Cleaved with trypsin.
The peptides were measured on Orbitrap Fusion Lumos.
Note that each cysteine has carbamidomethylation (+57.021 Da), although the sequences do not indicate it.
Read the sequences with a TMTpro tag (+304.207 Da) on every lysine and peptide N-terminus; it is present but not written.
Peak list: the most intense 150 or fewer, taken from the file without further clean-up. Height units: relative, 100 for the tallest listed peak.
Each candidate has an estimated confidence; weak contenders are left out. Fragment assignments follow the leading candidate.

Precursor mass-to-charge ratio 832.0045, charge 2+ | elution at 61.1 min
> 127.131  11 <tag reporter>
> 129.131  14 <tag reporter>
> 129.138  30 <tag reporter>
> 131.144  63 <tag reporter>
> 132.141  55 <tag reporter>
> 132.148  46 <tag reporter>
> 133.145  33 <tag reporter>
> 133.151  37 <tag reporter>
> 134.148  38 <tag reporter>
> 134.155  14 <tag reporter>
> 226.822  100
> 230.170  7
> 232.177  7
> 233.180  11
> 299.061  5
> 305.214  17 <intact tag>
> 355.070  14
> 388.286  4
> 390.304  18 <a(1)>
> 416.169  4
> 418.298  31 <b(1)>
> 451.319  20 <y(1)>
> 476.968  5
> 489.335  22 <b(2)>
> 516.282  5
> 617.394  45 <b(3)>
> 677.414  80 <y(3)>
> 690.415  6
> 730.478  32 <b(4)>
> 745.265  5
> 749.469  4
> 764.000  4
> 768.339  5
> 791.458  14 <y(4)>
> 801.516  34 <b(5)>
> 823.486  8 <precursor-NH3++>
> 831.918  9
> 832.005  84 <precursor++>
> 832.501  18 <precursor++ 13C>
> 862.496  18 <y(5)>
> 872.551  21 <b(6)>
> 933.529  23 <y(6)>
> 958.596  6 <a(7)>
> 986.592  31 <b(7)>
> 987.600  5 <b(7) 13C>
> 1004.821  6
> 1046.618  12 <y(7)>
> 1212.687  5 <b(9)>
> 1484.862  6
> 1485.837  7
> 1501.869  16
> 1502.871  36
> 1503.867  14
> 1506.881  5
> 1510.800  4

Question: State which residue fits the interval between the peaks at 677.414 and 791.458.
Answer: Gap of 114.044 observed, consistent with residue mass 114.043 for asparagine (N).

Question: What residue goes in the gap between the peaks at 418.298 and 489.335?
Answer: That is a gap of 71.037, so it matches alanine (A) (residue mass 71.037).

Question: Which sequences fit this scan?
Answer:
  LAQIAANPEK - very high

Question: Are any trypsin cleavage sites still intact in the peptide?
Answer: It has none.